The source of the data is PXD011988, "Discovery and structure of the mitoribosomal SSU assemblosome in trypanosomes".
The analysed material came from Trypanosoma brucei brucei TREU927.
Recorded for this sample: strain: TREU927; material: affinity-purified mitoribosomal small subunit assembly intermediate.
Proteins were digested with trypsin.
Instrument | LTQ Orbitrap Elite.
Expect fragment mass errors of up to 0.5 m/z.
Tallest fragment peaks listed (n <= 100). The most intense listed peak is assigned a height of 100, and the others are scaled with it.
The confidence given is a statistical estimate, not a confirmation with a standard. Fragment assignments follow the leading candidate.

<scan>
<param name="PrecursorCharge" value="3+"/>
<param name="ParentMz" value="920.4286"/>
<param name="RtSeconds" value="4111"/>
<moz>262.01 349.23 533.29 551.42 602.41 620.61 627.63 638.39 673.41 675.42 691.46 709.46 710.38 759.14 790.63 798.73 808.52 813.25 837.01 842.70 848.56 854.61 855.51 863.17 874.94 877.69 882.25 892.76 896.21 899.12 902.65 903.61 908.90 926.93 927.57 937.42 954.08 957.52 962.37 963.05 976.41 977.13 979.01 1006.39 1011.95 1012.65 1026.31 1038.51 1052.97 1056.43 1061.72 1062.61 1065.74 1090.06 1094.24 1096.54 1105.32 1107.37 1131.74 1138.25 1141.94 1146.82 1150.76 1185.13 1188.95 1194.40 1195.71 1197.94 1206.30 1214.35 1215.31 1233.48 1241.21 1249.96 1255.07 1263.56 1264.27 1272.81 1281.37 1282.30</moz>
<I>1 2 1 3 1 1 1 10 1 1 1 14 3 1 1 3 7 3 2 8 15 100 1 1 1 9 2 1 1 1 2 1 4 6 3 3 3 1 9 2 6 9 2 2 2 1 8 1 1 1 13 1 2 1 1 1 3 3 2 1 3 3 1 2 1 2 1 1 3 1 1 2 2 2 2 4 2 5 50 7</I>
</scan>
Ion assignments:
- 551.42: y5
- 638.39: y6 +S
- 709.46: y7 +A
- 808.52: y8 +V
- 1065.74: y10 +QE
- 1281.37: y23^2
- 854.61: y23^3
- 976.41: b17^2
- 1026.31: b18^2 +V
- 1061.72: b19^2 +A
- 1105.32: b20^2 +S
- 1206.30: b22^2 +TT
- 1146.82: b21-H2O^2
- 710.38: y7+i
ID: VVPSDEEMAELHDLEQEVASTTSSR
Conf.: firm, 99%
Lower-ranked matches: n/a
PTMs: none
Formula: C113H183N31O47S
Calculated monoisotopic mass: 2758.2603 Da
Error: +1.3 ppm
Measured neutral mass: 2758.264 Da